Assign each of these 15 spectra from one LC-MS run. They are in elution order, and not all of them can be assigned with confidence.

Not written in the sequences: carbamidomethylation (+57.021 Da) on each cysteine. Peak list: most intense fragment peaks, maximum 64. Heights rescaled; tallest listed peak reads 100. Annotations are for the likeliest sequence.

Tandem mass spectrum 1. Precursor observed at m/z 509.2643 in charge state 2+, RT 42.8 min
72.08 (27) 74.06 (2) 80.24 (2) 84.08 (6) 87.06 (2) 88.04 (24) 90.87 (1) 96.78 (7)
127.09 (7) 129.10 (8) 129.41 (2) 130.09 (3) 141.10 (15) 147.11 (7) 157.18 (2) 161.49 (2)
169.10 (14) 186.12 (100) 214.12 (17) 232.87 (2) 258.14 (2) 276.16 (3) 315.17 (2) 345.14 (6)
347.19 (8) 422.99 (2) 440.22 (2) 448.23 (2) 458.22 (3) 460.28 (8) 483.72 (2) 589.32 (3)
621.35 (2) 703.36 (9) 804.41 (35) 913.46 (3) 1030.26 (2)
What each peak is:
- 147.11: y(1)
- 276.16: y(2)
- 347.19: y(3)
- 460.28: y(4)
- 589.32: y(5)
- 703.36: y(6)
- 804.41: y(7)
- 214.12: b(2)
- 315.17: b(3)
- 129.10: y(1)-H2O
- 130.09: y(1)-NH3
- 258.14: y(2)-H2O
- 87.06: a(1)
- 186.12: a(2)
- 345.14: internal TNE
- 458.22: internal TNEL
- 72.08: Imm-V
- 74.06: Imm-T
- 84.08: Imm-K-NH3
Best match: NVTNELAEK (prob. 99%)
Chemical formula: C42H72N12O17 | Monoisotopic mass: 1016.5138 Da | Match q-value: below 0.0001 | Protein match: Uncharacterized protein YjoA (yjoA, O34334)

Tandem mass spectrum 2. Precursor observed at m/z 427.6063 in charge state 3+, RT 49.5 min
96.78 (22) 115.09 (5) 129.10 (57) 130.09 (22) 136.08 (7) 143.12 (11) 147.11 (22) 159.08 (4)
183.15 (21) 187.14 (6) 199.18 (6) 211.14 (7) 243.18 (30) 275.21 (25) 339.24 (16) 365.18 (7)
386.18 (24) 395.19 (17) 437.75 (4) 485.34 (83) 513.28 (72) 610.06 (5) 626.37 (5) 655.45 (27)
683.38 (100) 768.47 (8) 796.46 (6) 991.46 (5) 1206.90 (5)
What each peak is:
- 147.11: y(1)
- 275.21: y(2)
- 485.34: y(4)
- 243.18: y(4)^2
- 655.45: y(6)
- 513.28: b(5)
- 683.38: b(7)
- 796.46: b(8)
- 129.10: y(1)-H2O
- 130.09: y(1)-NH3
- 768.47: a(8)
- 183.15: internal LP-CO
- 211.14: internal LP
- 339.24: internal PIK
Best match: RVAEGLGLPIKK (prob. 99%)
Chemical formula: C58H105N17O15 | Monoisotopic mass: 1279.7976 Da | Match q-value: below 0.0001 | Protein match: Vegetative catalase (katA, P26901)

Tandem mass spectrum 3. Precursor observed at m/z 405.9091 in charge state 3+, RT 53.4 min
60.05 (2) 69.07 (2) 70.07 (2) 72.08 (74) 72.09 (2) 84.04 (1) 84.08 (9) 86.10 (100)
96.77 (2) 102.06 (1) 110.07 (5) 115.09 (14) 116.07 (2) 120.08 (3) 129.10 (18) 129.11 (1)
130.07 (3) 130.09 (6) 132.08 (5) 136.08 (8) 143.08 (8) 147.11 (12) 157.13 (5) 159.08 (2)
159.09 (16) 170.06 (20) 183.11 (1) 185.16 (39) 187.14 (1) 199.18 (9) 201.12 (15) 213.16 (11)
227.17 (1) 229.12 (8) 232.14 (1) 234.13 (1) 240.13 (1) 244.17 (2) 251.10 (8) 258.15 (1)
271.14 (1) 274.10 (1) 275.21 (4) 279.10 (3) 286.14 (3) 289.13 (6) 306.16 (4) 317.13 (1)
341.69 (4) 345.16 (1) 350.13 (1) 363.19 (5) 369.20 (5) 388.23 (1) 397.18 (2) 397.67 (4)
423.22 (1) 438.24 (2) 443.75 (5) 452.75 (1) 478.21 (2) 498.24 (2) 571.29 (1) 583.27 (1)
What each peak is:
- 147.11: y(1)
- 275.21: y(2)
- 388.23: y(7)^2
- 452.75: y(8)^2
- 213.16: b(2)
- 129.10: y(1)-H2O
- 130.09: y(1)-NH3
- 443.75: y(8)-H2O^2
- 185.16: a(2)
- 201.12: internal VE-CO
- 229.12: internal VE
- 271.14: internal GVN
- 286.14: internal VEG
- 345.16: internal VNM
- 72.08: Imm-V
- 84.04: Imm-E-H2O
- 84.08: Imm-K-NH3
- 86.10: Imm-L/I
- 102.06: Imm-E
Best match: VLVEGVNMVKK (prob. 95%)
Chemical formula: C54H98N14O15S | Monoisotopic mass: 1214.7057 Da | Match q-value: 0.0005 | Protein match: Large ribosomal subunit protein uL24 (rplX, P0CI78)

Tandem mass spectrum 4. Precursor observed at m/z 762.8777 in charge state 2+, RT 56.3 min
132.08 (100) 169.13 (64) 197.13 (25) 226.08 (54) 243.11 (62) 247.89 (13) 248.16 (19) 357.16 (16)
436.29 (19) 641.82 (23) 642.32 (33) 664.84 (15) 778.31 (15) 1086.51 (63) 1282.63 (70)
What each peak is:
- 248.16: y(2)
- 1086.51: y(10)
- 1282.63: y(12)
- 641.82: y(12)^2
- 243.11: b(2)
- 226.08: b(2)-NH3
- 169.13: internal PV-CO
- 197.13: internal PV
- 642.32: y(12)^2 M+1
Best match: NQPVGGFNYATQTK (prob. 60%)

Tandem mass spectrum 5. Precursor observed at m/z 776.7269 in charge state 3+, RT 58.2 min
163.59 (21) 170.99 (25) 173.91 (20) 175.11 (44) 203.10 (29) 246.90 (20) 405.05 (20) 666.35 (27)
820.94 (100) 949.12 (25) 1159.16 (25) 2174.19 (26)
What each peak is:
- 666.35: y(11)^2
- 820.94: y(14)^2
- 203.10: b(2)
- 175.11: a(2)
Best match: TTENQNPLVLDKNEEISQQK (prob. 60%)

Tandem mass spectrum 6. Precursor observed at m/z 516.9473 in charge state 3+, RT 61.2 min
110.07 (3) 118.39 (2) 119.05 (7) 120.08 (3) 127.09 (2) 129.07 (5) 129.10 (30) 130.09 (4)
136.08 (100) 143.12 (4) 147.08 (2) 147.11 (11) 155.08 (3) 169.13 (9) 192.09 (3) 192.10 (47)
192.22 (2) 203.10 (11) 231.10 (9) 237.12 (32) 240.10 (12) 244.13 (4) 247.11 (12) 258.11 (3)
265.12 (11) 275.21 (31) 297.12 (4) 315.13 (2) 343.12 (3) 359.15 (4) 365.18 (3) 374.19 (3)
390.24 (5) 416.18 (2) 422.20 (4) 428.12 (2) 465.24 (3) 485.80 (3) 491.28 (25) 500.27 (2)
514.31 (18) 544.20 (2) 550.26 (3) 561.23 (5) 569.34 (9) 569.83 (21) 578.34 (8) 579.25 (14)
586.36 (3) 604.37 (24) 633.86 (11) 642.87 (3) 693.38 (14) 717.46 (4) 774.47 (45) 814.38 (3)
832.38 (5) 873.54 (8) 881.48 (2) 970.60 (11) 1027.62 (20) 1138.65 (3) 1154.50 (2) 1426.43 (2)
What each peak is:
- 147.11: y(1)
- 275.21: y(2)
- 390.24: y(3)
- 491.28: y(4)
- 604.37: y(5)
- 717.46: y(6)
- 774.47: y(7)
- 873.54: y(8)
- 970.60: y(9)
- 485.80: y(9)^2
- 1027.62: y(10)
- 514.31: y(10)^2
- 578.34: y(11)^2
- 642.87: y(12)^2
- 693.38: y(13)^2
- 265.12: b(2)
- 579.25: b(5)
- 832.38: b(8)
- 129.10: y(1)-H2O
- 130.09: y(1)-NH3
- 586.36: y(5)-H2O
- 1138.65: y(11)-NH3
- 569.34: y(11)-H2O^2
- 569.83: y(11)-NH3^2
- 633.86: y(12)-H2O^2
- 247.11: b(2)-H2O
- 561.23: b(5)-H2O
- 814.38: b(8)-H2O
- 237.12: a(2)
- 127.09: internal GP-CO
- 155.08: internal GP
- 203.10: internal TE-CO
- 231.10: internal TE
- 240.10: internal EQ-H2O
- 244.13: internal DK
- 258.11: internal EQ
- 297.12: internal EQG-H2O
- 315.13: internal EQG
- 359.15: internal TEQ
- 416.18: internal TEQG
- 136.08: Imm-Y
Best match: YTEQGPVGLLTDKK (prob. 99%)
Chemical formula: C69H113N17O23 | Monoisotopic mass: 1547.8195 Da | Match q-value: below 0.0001 | Protein match: FMN-dependent NADH:quinone oxidoreductase 2 (azoR2, O32224)

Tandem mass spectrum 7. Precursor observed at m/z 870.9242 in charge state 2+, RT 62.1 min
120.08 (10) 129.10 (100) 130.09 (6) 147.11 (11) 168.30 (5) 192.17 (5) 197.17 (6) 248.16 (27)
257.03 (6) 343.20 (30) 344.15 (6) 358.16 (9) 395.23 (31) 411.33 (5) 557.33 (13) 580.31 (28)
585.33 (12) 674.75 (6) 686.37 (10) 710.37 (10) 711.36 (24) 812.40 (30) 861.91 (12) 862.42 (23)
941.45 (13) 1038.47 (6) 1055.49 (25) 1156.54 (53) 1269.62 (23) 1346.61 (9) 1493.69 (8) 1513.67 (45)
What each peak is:
- 147.11: y(1)
- 248.16: y(2)
- 395.23: y(3)
- 580.31: y(5)
- 711.36: y(6)
- 812.40: y(7)
- 941.45: y(8)
- 1055.49: y(9)
- 1156.54: y(10)
- 1269.62: y(11)
- 1513.67: y(13)
- 343.20: b(3)
- 585.33: b(5)
- 686.37: b(6)
- 1346.61: b(12)
- 1493.69: b(13)
- 129.10: y(1)-H2O
- 130.09: y(1)-NH3
- 1038.47: y(9)-NH3
- 557.33: a(5)
- 861.91: precursor-H2O^2
- 862.42: precursor-NH3^2
- 344.15: internal VDE
- 358.16: internal DEI
- 120.08: Imm-F
Best match: KVDEITNETMGQFTK (prob. 99%)
Chemical formula: C74H121N19O27S | Monoisotopic mass: 1739.8400 Da | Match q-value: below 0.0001 | Protein match: Nucleoid-associated protein YaaK (yaaK, P24281)

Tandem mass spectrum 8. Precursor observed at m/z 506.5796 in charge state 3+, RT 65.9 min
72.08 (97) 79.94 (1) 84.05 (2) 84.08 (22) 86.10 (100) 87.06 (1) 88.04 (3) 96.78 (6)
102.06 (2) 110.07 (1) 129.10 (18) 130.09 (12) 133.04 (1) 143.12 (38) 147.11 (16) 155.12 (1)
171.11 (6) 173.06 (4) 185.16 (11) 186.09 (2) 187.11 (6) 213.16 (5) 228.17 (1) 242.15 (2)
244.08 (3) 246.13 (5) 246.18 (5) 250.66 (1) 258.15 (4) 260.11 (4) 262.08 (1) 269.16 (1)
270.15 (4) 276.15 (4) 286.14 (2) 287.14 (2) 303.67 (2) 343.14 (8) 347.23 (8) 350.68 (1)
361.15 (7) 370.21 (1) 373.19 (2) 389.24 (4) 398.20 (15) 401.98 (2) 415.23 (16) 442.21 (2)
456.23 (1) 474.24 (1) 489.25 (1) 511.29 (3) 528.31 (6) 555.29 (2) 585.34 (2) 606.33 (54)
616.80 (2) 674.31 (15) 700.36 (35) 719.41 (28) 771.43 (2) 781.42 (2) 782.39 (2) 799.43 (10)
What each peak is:
- 147.11: y(1)
- 276.15: y(2)
- 389.24: y(3)
- 616.80: y(10)^2
- 674.31: y(11)^2
- 171.11: b(2)
- 286.14: b(3)
- 129.10: y(1)-H2O
- 130.09: y(1)-NH3
- 143.12: a(2)
- 258.15: a(3)
- 72.08: Imm-V
- 84.05: Imm-E-H2O
- 84.08: Imm-K-NH3
- 86.10: Imm-L/I
- 88.04: Imm-D
- 102.06: Imm-E
Best match: AVDADRAWEDLEK (prob. 90%)
Chemical formula: C65H100N18O24 | Monoisotopic mass: 1516.7158 Da | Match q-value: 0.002 | Protein match: Small ribosomal subunit protein bS1 homolog (ypfD, P38494)
Likely interfering peptide: KTANIGDVIVCTVK (3+, m/z 506.62): y(2) 246.18, y(3) 347.23, b(4) 415.23, b(5) 528.31, b(6) 585.34, y(5) 606.33, b(7) 700.36, y(6) 719.41, b(8) 799.43

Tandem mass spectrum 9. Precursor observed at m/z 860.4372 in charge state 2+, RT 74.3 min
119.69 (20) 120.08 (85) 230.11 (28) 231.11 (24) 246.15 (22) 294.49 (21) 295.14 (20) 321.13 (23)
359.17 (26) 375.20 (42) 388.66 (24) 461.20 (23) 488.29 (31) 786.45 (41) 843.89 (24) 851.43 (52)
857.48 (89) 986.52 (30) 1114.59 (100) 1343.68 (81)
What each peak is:
- 246.15: y(2)
- 375.20: y(3)
- 488.29: y(4)
- 786.45: y(7)
- 857.48: y(8)
- 986.52: y(9)
- 1114.59: y(10)
- 1343.68: y(12)
- 230.11: b(2)
- 359.17: b(3)-H2O
- 461.20: b(4)-NH3
- 851.43: precursor-H2O^2
- 120.08: Imm-F
Best match: QTFTQQEAANIIEAR (prob. 99%)
Chemical formula: C73H118N22O26 | Monoisotopic mass: 1718.8588 Da | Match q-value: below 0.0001 | Protein match: Cell division protein FtsA (ftsA, P28264)

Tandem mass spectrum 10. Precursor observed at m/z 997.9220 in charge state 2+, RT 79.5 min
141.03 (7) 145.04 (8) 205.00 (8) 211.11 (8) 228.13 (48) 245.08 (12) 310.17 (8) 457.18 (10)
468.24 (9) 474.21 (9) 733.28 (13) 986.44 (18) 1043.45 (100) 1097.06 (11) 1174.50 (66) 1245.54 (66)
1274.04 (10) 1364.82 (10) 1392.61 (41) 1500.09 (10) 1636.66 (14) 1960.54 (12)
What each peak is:
- 310.17: y(2)
- 468.24: y(4)
- 986.44: y(9)
- 1043.45: y(10)
- 1174.50: y(11)
- 1245.54: y(12)
- 1392.61: y(13)
- 1636.66: y(15)
- 228.13: b(2)
- 474.21: b(4)
- 211.11: b(2)-NH3
- 457.18: b(4)-NH3
- 733.28: b(6)-NH3
- 245.08: internal DE
Best match: LNMDEFAMGSSTENSAYK (prob. 90%)
Chemical formula: C83H127N21O32S2 | Monoisotopic mass: 1993.8397 Da | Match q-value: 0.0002 | Protein match: Glutamyl-tRNA(Gln) amidotransferase subunit A (gatA, O06491)

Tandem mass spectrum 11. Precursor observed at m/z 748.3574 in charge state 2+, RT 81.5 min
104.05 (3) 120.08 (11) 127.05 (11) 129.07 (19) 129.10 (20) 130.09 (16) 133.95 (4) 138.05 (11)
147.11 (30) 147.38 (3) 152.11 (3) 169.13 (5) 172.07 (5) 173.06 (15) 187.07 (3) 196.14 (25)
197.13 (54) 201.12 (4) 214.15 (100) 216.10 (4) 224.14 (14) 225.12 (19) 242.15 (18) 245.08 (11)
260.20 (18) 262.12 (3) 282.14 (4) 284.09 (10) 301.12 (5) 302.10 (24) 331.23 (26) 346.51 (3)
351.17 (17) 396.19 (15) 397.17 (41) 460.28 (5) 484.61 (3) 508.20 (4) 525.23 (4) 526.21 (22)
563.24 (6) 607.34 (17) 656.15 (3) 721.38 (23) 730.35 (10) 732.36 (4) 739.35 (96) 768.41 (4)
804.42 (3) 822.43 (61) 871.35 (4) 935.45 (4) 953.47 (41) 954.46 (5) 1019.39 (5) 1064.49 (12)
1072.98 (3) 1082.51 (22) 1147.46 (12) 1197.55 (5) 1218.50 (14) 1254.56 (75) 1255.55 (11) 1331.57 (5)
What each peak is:
- 147.11: y(1)
- 260.20: y(2)
- 331.23: y(3)
- 460.28: y(4)
- 607.34: y(5)
- 721.38: y(6)
- 822.43: y(7)
- 953.47: y(8)
- 1082.51: y(9)
- 1197.55: y(10)
- 1254.56: y(11)
- 242.15: b(2)
- 129.10: y(1)-H2O
- 130.09: y(1)-NH3
- 804.42: y(7)-H2O
- 224.14: b(2)-H2O
- 225.12: b(2)-NH3
- 282.14: b(3)-NH3
- 396.19: b(4)-H2O
- 397.17: b(4)-NH3
- 525.23: b(5)-H2O
- 526.21: b(5)-NH3
- 871.35: b(8)-H2O
- 1147.46: b(10)-H2O
- 1218.50: b(11)-H2O
- 214.15: a(2)
- 739.35: precursor-H2O^2
- 173.06: internal GD
- 216.10: internal TN
- 245.08: internal DE
- 262.12: internal NF
- 284.09: internal GDE-H2O
- 302.10: internal GDE
- 104.05: Imm-M
- 120.08: Imm-F
Best match: QIGDEMTNFEALK (prob. 99%)
Chemical formula: C64H102N16O23S | Monoisotopic mass: 1494.7024 Da | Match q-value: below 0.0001 | Protein match: Dihydroorotase (pyrC, P25995)

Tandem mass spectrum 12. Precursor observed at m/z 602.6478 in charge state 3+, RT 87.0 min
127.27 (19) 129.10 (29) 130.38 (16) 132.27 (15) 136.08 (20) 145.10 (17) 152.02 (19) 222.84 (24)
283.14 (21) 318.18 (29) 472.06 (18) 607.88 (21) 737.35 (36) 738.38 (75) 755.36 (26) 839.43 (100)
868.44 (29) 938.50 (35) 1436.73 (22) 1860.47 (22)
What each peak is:
- 318.18: y(3)
- 738.38: y(7)
- 839.43: y(8)
- 938.50: y(9)
- 755.36: b(8)
- 868.44: b(9)
- 129.10: y(1)-H2O
- 737.35: b(8)-H2O
- 145.10: a(2)
- 136.08: Imm-Y
Best match: TAGPDEALIVTGSYLGNK (prob. 90%)
Chemical formula: C79H128N20O28 | Monoisotopic mass: 1804.9207 Da | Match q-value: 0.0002 | Protein match: Flotillin-like protein FloT (floT, O32076)

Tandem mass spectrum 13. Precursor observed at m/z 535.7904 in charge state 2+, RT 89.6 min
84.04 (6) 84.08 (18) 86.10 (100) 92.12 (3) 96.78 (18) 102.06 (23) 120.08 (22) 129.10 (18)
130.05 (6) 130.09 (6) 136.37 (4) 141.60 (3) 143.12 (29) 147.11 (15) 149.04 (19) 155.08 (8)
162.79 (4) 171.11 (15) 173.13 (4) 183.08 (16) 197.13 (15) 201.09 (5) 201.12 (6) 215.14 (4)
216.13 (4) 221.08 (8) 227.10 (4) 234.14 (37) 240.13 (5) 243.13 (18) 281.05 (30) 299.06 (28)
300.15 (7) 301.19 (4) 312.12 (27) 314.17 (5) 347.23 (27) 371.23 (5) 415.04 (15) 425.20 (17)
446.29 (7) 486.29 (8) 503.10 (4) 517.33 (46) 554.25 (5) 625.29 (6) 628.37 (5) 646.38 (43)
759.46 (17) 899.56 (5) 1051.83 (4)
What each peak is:
- 147.11: y(1)
- 234.14: y(2)
- 347.23: y(3)
- 446.29: y(4)
- 517.33: y(5)
- 646.38: y(6)
- 759.46: y(7)
- 183.08: b(2)
- 312.12: b(3)
- 425.20: b(4)
- 554.25: b(5)
- 625.29: b(6)
- 129.10: y(1)-H2O
- 130.09: y(1)-NH3
- 216.13: y(2)-H2O
- 628.37: y(6)-H2O
- 371.23: y(7)-H2O^2
- 84.04: a(1)
- 155.08: a(2)
- 143.12: internal AV-CO
- 171.11: internal AV
- 173.13: internal IS-CO
- 201.09: internal AE
- 201.12: internal IS
- 215.14: internal EL-CO
- 243.13: internal EL
- 300.15: internal EAV
- 314.17: internal AEL
- 84.08: Imm-K-NH3
- 86.10: Imm-L/I
- 102.06: Imm-E
Best match: [Gln->pyro-Glu]-QAELEAVISK (prob. 99%)
Chemical formula: C47H79N11O17 | Monoisotopic mass: 1069.5655 Da | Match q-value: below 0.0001 | Protein match: Manganese-dependent inorganic pyrophosphatase (ppaC, P37487)

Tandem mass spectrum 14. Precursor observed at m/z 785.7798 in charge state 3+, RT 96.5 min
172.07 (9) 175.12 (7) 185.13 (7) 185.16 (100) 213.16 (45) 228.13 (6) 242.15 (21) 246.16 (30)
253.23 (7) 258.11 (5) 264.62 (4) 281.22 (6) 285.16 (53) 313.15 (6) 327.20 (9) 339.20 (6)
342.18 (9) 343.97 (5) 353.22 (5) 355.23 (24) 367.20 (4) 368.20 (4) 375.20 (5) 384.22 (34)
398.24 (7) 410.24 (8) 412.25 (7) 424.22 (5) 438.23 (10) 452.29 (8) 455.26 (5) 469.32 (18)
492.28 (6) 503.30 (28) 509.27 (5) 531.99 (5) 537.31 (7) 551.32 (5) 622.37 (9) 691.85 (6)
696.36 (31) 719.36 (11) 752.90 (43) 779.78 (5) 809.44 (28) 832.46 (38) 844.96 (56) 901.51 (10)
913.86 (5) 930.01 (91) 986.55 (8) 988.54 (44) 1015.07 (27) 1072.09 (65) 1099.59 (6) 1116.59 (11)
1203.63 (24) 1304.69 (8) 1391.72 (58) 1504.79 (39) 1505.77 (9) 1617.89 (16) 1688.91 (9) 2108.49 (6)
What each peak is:
- 175.12: y(1)
- 246.16: y(2)
- 375.20: y(3)
- 503.30: y(4)
- 719.36: y(6)
- 832.46: y(7)
- 988.54: y(9)
- 1116.59: y(10)
- 1203.63: y(11)
- 1304.69: y(12)
- 1391.72: y(13)
- 696.36: y(13)^2
- 1504.79: y(14)
- 752.90: y(14)^2
- 1617.89: y(15)
- 809.44: y(15)^2
- 1688.91: y(16)
- 844.96: y(16)^2
- 901.51: y(17)^2
- 930.01: y(18)^2
- 986.55: y(19)^2
- 1015.07: y(20)^2
- 1072.09: y(21)^2
- 213.16: b(2)
- 327.20: b(3)
- 384.22: b(4)
- 1099.59: y(10)-NH3
- 367.20: b(4)-NH3
- 537.31: b(6)-NH3
- 185.16: a(2)
- 779.78: precursor-H2O^3
- 172.07: internal NG
- 185.13: internal IA
- 228.13: internal LN
- 242.15: internal GIA
- 285.16: internal LNG
- 342.18: internal NGLG
- 355.23: internal LGIA
Best match: VLNGLGIAIISTSQGVLTDKEAR (prob. 99%)
Chemical formula: C102H179N29O34 | Monoisotopic mass: 2354.3169 Da | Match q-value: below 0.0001 | Protein match: Small ribosomal subunit protein uS8 (rpsH, P12879)

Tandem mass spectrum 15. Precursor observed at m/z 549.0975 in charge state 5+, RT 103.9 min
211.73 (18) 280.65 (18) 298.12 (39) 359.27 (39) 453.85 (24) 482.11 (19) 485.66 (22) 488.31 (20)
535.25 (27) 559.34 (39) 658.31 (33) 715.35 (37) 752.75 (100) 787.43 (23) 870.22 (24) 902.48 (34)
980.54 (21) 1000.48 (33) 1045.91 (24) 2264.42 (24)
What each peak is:
- 359.27: y(3)
- 488.31: y(4)
- 559.34: y(5)
- 902.48: y(8)
- 752.75: y(20)^3
Best match: AVPSMPDVHHVSLDLLKDEVAELVK (prob. 60%)

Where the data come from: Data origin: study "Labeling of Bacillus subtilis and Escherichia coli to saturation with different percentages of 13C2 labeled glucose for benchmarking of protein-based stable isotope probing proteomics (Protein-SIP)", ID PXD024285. The study's record names Escherichia coli and Bacillus subtilis subsp. subtilis 6051-HGW. The enzyme used for digestion was trypsin. Instrument = Q Exactive Plus; fragmentation = HCD.